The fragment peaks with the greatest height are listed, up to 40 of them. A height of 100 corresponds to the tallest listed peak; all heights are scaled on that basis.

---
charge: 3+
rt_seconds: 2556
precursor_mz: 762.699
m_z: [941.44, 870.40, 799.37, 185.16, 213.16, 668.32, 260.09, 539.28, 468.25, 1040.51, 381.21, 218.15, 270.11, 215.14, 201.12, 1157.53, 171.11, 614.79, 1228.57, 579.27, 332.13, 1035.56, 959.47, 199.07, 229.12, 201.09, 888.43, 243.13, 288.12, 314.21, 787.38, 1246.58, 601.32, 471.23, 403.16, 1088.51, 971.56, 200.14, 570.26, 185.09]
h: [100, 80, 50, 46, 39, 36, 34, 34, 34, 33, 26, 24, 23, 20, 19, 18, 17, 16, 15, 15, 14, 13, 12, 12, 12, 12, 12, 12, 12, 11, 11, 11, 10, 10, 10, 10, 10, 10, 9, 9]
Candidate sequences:
  VLTTGEGETAESAVAAMEASYAK, confident, 99%
Formula: C96H156N24O38S
Theoretical neutral mass: 2285.0733 Da
Explained intensity: 83%
Cleavages seen: 16 of 22
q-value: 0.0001
Organism: Roseburia intestinalis
Order taken from the database: V1-L2, T4-E6, G7-E8, S12-A13, A22-K23
Peak labels:
y9 941.44
y8 870.40
y7 799.37
a2 185.16
b2 213.16
y6 668.32
y5 539.28
y4 468.25
y10 1040.51
y3 381.21
y2 218.15
internal TGE-H2O 270.11
internal LT 215.14
y2-NH3 201.12
b12-H2O 1157.53
internal AV 171.11
b13-H2O 1228.57
internal AME 332.13
b10 959.47
internal AE 201.09
b9 888.43
internal TGE 288.12
b3 314.21
b8 787.38
b13 1246.58
b6 601.32
internal AAME 403.16
b11 1088.51
y2-H2O 200.14

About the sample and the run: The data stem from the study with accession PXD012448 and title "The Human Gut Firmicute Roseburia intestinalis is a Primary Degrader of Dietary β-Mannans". In terms of species, the sample is from Roseburia intestinalis L1-82. Sample conditions: strain: L1-82; genome: PRJNA30005; medium: YCFA with 0.5% glucose; time: mid-exponential phase. Proteins were proteolysed with trypsin. Setup: Q Exactive, HCD.